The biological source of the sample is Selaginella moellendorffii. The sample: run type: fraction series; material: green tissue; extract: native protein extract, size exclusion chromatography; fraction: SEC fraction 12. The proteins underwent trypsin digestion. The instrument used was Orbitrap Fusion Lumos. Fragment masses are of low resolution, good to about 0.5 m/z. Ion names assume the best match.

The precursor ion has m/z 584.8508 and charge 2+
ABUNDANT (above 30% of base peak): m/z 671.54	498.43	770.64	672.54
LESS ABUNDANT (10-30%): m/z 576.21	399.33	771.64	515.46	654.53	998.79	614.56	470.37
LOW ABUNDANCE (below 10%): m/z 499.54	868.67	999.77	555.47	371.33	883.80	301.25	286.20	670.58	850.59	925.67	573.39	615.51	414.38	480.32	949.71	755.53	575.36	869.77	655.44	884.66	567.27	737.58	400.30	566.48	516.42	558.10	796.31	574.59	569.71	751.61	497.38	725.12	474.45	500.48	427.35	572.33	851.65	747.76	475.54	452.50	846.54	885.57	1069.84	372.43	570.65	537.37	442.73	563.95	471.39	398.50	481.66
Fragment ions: y3 +GPK = 301.25 | y4 +L = 414.38 | y5 +T = 515.46 | y6 +V = 614.56 | y7 +G = 671.54 | y8 +V = 770.64 | y9 +L = 883.80 | y10 +D = 998.79 | b3 +VAD = 286.20 | b4 +L = 399.33 | b5 +V = 498.43 | b6 +G = 555.47 | b7 +V = 654.53 | b8 +T = 755.53 | b9 +L = 868.67 | b10 +G = 925.67 | y5-18 = 497.38 | b5-18 = 480.32 | b8-18 = 737.58 | b9-18 = 850.59 | a4 = 371.33 | a5 = 470.37 | parent-18^2+ = 576.21 | b4 13C = 400.30 | b5 13C = 499.54 | y5 13C = 516.42 | y6 13C = 615.51 | b7 13C = 655.44 | y7 13C = 672.54 | y8 13C = 771.64 | b9-18 13C = 851.65 | b9 13C = 869.77 | y9 13C = 884.66 | y10 13C = 999.77
Best match: VADLVGVTLGPK
Est. probability: 99%
PTMs: none
Calculated monoisotopic mass: 1167.6863 Da
Mass error: +0.6 ppm
Intensity explained: 86%
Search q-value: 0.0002
Protein match: RuBisCO large subunit-binding protein subunit beta, chloroplastic (SELMODRAFT_165043, D8QSF2)
Order not shown by the fragments: V1-A2, P11-K12